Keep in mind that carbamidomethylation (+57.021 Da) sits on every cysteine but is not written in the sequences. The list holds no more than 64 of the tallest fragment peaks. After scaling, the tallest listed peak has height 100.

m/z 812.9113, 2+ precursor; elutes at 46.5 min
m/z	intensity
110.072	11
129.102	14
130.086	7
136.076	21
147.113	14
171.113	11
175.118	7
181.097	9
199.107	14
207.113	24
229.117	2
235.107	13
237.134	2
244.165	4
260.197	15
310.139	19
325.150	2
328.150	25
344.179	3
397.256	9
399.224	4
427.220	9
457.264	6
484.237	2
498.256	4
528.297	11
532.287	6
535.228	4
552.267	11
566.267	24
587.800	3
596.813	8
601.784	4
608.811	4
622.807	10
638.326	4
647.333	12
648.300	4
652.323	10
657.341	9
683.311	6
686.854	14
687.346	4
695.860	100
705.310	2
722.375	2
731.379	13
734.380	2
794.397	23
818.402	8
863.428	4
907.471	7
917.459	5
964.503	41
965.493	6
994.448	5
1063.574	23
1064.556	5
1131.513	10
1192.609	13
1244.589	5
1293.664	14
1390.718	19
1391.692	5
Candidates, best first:
1) YAPTEVGLHEMHIK [very strong, 99%]
Modifications: none; Chemical formula: C73H113N19O21S; Cleavages seen: 13 of 13; From protein: Filamin-B (FLNB, O75369); Position in protein: 1788-1801; Neutral mass: 1623.808 Da
Peak identities: 695.860 y12(2+), 964.503 y8, 328.150 PTE internal, 207.113 a2, 794.397 y6, 1063.574 y9, 136.076 Imm-Y, 1390.718 y12, 310.139 PTE-H2O internal, 260.197 y2, 199.107 PT internal, 686.854 y12-H2O(2+), 1293.664 y11, 129.102 y1-H2O, 147.113 y1, 1192.609 y10, 235.107 b2, 731.379 y13(2+), 647.333 y11(2+), 110.072 Imm-H, 528.297 y4, 171.113 GL internal, 181.097 PT-H2O internal, 397.256 y3, 427.220 PTEV internal, 657.341 y5, 596.813 y10(2+), 130.086 y1-NH3, 907.471 y7, 683.311 b12(2+), 532.287 y9(2+), 399.224 EVGL internal, 687.346 y12-NH3(2+), 638.326 y11-H2O(2+), 587.800 y10-H2O(2+), 229.117 EV internal, 722.375 y13-H2O(2+), 484.237 PTEVG internal

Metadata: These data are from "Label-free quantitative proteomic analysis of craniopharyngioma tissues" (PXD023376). The sample derives from Homo sapiens. Digestion was done with trypsin. Acquisition details: instrument Q Exactive Plus, fragmentation HCD.